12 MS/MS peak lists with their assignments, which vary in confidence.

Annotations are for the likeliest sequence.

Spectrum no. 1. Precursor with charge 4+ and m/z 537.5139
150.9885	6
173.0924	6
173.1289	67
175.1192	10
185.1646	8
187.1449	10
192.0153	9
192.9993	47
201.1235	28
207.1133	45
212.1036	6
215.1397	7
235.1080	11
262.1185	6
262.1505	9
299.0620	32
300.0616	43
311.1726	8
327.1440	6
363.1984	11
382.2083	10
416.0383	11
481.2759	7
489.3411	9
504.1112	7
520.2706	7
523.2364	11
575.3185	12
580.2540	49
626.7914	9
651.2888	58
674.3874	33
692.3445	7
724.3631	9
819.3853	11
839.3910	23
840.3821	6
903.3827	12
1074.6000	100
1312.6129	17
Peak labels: 175.1192 [y1 +R], 262.1505 [y2 +S], 363.1984 [y3 +T], 523.2364 [y4 +C[Carbamidomethyl]], 262.1185 [y4²⁺], 580.2540 [y5 +G], 651.2888 [y6 +A], 692.3445 [b12²⁺], 626.7914 [b11-H2O²⁺], 201.1235 [a2]
Peptide call: EVM[Oxidation]HNKNNVTSIIAGC[Carbamidomethyl]TSR [90%]
Modified residues: oxidation on M3 and carbamidomethylation on C16; Precursor mass error: +0.3 ppm; Share of listed intensity explained: 25%; Order not fixed by the main ion series: E1-I12

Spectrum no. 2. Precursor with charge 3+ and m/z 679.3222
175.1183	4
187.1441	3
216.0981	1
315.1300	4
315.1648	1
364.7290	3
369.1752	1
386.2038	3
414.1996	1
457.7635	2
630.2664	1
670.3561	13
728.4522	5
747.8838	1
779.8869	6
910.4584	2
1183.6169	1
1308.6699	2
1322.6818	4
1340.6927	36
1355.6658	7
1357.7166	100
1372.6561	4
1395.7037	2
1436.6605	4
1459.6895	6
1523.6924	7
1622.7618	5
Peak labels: 175.1183 [y1 +R], 728.4522 [y7], 364.7290 [y7²⁺], 1436.6605 [y13], 1523.6924 [y14 +S], 1622.7618 [y15 +V], 315.1300 [b4], 414.1996 [b5 +V], 1372.6561 [y13-CH4SO], 1459.6895 [y14-CH4SO], 386.2038 [a5]
Peptide call: AGADVVSPSDM[Oxidation]M[Oxidation]DGRVGAIR [90%]
Modified residues: oxidation on M11 and oxidation on M12; Precursor mass error: -0.7 ppm; Share of listed intensity explained: 20%; Order not fixed by the main ion series: A1-D4, P8-D13, G14-I19

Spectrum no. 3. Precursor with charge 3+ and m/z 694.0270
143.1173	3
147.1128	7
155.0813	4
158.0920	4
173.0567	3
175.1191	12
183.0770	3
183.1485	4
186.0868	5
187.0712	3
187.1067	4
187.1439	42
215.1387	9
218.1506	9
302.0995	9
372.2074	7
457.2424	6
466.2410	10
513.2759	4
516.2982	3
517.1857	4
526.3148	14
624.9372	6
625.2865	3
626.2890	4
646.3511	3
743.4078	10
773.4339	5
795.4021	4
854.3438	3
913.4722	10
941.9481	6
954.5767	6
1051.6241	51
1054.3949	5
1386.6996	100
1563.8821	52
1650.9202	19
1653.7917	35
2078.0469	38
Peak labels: 175.1191 [y1 +R], 954.5767 [y8], 1051.6241 [y9 +P], 526.3148 [y9²⁺], 1563.8821 [y15], 1650.9202 [y16 +S], 173.0567 [b2 +DG], 302.0995 [b3 +E], 517.1857 [b5 +QS], 158.0920 [y1-NH3], 773.4339 [y15-H2O²⁺]
Peptide call: DGEQSPGGSLTPPQKLEIAR [90%]
Modified residues: none; Precursor mass error: -0.2 ppm; Share of listed intensity explained: 34%; Order not fixed by the main ion series: D1-G2, P6-T11, P13-A19

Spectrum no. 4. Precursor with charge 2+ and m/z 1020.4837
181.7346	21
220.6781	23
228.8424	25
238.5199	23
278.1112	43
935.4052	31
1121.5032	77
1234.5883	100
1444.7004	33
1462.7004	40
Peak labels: 935.4052 [y8], 1121.5032 [y10 +SV], 1462.7004 [y13 +EVL], 278.1112 [b2 +NY], 1234.5883 [b12], 1444.7004 [y13-H2O]
Peptide call: NYGGSVEVLSVEGEDC[Carbamidomethyl]VVK [90%]
Modified residues: carbamidomethylation on C16; Precursor mass error: +0.5 ppm; Share of listed intensity explained: 78%; Order not fixed by the main ion series: N1-Y2, G3-V6, E7-L9, S10-V11, G13-K19

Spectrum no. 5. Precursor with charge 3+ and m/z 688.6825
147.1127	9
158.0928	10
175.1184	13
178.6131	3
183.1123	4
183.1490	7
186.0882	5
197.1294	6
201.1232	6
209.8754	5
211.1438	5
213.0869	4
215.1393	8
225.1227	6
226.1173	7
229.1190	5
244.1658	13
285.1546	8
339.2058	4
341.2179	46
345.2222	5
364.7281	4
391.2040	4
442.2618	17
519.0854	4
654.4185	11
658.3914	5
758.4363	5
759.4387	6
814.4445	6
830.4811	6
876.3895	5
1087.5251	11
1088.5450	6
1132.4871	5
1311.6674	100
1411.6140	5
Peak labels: 147.1127 [y1 +K], 244.1658 [y2 +P], 341.2179 [y3 +P], 442.2618 [y4 +T], 654.4185 [y6 +VI], 814.4445 [y7 +C[Carbamidomethyl]], 1087.5251 [b11]
Peptide call: KLGATVEEGSDYC[Carbamidomethyl]VITPPK [90%]
Modified residues: carbamidomethylation on C13; Precursor mass error: +0.6 ppm; Share of listed intensity explained: 30%; Order not fixed by the main ion series: K1-D11, V14-I15

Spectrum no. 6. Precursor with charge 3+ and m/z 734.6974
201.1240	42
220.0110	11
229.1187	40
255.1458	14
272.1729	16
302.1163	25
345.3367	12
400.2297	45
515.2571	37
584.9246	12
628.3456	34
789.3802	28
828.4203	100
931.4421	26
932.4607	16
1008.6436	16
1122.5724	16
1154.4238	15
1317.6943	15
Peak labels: 272.1729 [y2 +PR], 400.2297 [y4 +GA], 515.2571 [y5 +D], 628.3456 [y6 +I], 828.4203 [y8 +AE], 229.1187 [b2 +EV], 255.1458 [y2-NH3], 201.1240 [a2], 302.1163 [int(PGM[Oxidation])]
Peptide call: EVVPGM[Oxidation]IVTGM[Oxidation]EVAEIDGAPR [85%]
Modified residues: oxidation on M6 and oxidation on M11; Precursor mass error: -0.2 ppm; Share of listed intensity explained: 68%; Order not fixed by the main ion series: E1-V2, V3-V13, A14-E15, G18-A19, P20-R21

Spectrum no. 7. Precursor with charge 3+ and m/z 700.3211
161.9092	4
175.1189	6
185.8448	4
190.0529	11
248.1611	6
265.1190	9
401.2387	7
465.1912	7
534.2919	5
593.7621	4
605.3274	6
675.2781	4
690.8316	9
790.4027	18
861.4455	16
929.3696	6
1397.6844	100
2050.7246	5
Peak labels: 248.1611 [y2 +TK], 534.2919 [y5 +TGQ], 605.3274 [y6 +A], 790.4027 [y8 +GQ], 861.4455 [y9 +A], 190.0529 [b1 +[Acetyl]-M[Oxidation]], 675.2781 [b5], 465.1912 [b8-H2O²⁺]
Peptide call: [Acetyl]-M[Oxidation]DNKQNASYQAGQATGQTK [85%]; else M[Oxidation]DNK[Acetyl]QNASYQAGQATGQTK [5%]
Modified residues: acetylation on the N-terminus and oxidation on M1; Precursor mass error: +1.4 ppm; Share of listed intensity explained: 32%; Order not fixed by the main ion series: D2-Q5, N6-Q10, G12-Q13, T15-Q17, T18-K19

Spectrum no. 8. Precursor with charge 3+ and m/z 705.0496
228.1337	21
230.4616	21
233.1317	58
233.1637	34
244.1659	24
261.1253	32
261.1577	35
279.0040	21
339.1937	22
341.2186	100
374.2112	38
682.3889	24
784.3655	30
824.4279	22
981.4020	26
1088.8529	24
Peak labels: 244.1659 [y2 +PK], 341.2186 [y3 +P], 682.3889 [y7], 261.1253 [b2 +M[Oxidation]I], 374.2112 [b3 +I], 233.1317 [a2]
Peptide call: M[Oxidation]IIVGSITGNTNTLAGNVPPK [90%]
Modified residues: oxidation on M1; Precursor mass error: +1.0 ppm; Share of listed intensity explained: 52%; Order not fixed by the main ion series: M1-I2, V4-L14, A15-V18, P20-K21

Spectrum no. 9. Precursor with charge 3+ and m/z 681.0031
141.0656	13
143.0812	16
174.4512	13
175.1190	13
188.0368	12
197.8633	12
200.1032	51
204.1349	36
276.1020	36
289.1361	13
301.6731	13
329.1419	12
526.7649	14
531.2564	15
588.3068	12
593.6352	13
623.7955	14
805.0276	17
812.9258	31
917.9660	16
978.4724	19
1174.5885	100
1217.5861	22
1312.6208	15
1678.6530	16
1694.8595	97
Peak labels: 204.1349 [y2 +GK], 978.4724 [y9], 1174.5885 [y11 +PV], 1694.8595 [y16], 143.0812 [b2 +AA], 200.1032 [b3 +G], 531.2564 [b6 +M[Oxidation]AL], 276.1020 [int(AGM[Oxidation])]
Peptide call: AAGM[Oxidation]ALAQHPVVNASC[Carbamidomethyl]KDGK [90%]
Modified residues: oxidation on M4 and carbamidomethylation on C16; Precursor mass error: -0.3 ppm; Share of listed intensity explained: 58%; Order not fixed by the main ion series: A5-L6, A7-H9, P10-V11, V12-D18, G19-K20

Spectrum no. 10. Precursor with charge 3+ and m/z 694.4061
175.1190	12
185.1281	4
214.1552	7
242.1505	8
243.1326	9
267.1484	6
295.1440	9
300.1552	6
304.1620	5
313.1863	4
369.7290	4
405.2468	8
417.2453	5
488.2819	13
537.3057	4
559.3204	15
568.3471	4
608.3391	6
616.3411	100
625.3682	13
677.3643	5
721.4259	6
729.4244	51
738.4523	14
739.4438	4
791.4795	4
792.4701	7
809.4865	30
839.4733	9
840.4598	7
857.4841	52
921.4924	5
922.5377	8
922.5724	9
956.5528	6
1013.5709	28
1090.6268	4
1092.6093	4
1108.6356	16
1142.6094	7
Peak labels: 175.1190 [y1 +R], 537.3057 [y9²⁺], 242.1505 [b3 +AVA], 738.4523 [b8], 369.7290 [b8²⁺], 809.4865 [b9 +A], 405.2468 [b9²⁺], 721.4259 [b8-NH3], 791.4795 [b9-H2O], 792.4701 [b9-NH3], 1090.6268 [b12-NH3], 214.1552 [a3]
Peptide call: AVARGAIVAQAVAMVLEKQR [75%]; else AVARGAVIAQAVAMVLEKQR [10%]

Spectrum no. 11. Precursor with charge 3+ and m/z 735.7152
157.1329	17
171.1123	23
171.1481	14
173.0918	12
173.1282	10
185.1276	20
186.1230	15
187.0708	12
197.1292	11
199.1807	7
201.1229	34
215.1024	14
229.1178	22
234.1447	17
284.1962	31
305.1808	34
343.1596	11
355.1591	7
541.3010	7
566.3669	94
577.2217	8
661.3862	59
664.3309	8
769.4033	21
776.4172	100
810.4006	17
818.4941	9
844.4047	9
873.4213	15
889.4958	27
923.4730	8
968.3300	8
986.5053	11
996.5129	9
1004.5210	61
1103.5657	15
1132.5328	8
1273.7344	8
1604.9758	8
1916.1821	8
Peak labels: 234.1447 [y2 +SK], 305.1808 [y3 +A], 661.3862 [y7], 776.4172 [y8 +D], 889.4958 [y9 +I], 1004.5210 [y10 +D], 185.1276 [b2 +IA], 284.1962 [b3 +V], 769.4033 [b7], 986.5053 [y10-H2O], 157.1329 [a2], 171.1123 [int(AV)], 173.1282 [int(SL-CO)], 187.0708 [int(GE)], 201.1229 [int(SL)], 215.1024 [int(VD)], 229.1178 [int(EV)]
Peptide call: IAVIENEFGEVDIDGSLVASK [90%]
Modified residues: none; Precursor mass error: +1.1 ppm; Share of listed intensity explained: 62%; Order not fixed by the main ion series: I1-A2, I4-E7, F8-V11, G15-V18, S20-K21

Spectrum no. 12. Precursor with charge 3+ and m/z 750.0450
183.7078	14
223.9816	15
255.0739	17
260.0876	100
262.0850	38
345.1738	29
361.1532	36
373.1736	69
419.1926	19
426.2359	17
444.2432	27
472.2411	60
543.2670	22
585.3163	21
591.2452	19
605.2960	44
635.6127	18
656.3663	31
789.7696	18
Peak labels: 260.0876 [b3 +SGD], 373.1736 [b4 +L], 472.2411 [b5 +V], 585.3163 [b6 +I], 656.3663 [b7 +A], 444.2432 [a5], 262.0850 [int(M[Oxidation]N)], 361.1532 [int(VM[Oxidation]N)]
Peptide call: SGDLVIAVSDM[Oxidation]LQSIQVM[Oxidation]NVP [90%]
Modified residues: oxidation on M11 and oxidation on M18; Precursor mass error: +0.2 ppm; Share of listed intensity explained: 62%; Order not fixed by the main ion series: S1-D3, V8-P21

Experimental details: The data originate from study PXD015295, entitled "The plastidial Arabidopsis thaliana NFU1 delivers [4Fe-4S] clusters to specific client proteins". Origin (species): Arabidopsis thaliana. Enzymatic digestion was performed using trypsin. Spectrometer: Q Exactive. Where isotope peaks gave a fragment's charge, it was converted to its singly charged m/z.